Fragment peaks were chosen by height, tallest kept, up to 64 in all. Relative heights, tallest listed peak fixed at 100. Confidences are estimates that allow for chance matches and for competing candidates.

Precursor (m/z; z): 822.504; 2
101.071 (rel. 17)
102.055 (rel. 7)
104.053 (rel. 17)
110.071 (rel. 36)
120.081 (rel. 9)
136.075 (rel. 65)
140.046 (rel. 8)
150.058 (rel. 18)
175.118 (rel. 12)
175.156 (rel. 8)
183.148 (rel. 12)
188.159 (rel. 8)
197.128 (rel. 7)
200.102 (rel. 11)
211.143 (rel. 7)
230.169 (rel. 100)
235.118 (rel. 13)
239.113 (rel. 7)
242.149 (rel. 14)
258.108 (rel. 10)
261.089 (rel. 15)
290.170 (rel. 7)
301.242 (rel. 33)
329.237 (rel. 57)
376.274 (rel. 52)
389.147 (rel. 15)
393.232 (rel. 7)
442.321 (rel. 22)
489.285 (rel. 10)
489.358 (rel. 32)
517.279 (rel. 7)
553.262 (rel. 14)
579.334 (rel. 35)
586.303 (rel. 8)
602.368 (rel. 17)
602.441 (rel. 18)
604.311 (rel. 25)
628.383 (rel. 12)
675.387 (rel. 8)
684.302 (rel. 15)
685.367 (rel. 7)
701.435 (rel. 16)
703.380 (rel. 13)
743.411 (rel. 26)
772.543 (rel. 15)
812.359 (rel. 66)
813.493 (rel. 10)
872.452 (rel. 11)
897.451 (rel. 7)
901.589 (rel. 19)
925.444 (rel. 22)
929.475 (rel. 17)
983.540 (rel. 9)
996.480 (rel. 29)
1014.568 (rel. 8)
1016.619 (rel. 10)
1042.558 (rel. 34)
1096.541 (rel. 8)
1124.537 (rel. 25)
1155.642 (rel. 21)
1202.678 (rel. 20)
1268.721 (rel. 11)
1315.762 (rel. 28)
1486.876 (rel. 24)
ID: (tmt)-VLGEDEGLILK(tmt) (0.99)
Elemental formula: C69[13C]8H132N14[15N]2O22; Calculated mass: 1642.9911 Da; Intensity explained: 45%; From protein: Major vault protein (NEMVEDRAFT_v1g190506, A7SJL4); Location: 330-340; Organism: Nematostella vectensis; Neutral mass: 1642.993 Da; Residues whose order the peaks leave open: G3-E4
Assigned peaks: 230.169 = cleaved tag; 329.237 = b1; 376.274 = y1; 1042.558 = b8; 301.242 = a1; 489.358 = y2; 1315.762 = y10; 743.411 = b5; 442.321 = b2; 1155.642 = b9; 1202.678 = y9; 901.589 = y6; 602.441 = y3; 929.475 = b7; 772.543 = y5; 628.383 = b4; 872.452 = b6; 1268.721 = b10; 813.493 = parent-H2O++; 1016.619 = y7; 1014.568 = a8; 102.055 = immonium E

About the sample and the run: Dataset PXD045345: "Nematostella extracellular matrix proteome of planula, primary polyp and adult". This one is from Nematostella vectensis. Sample details: material: decellularized mesoglea (extracellular matrix). Cleaved with trypsin. Instrument | Q Exactive.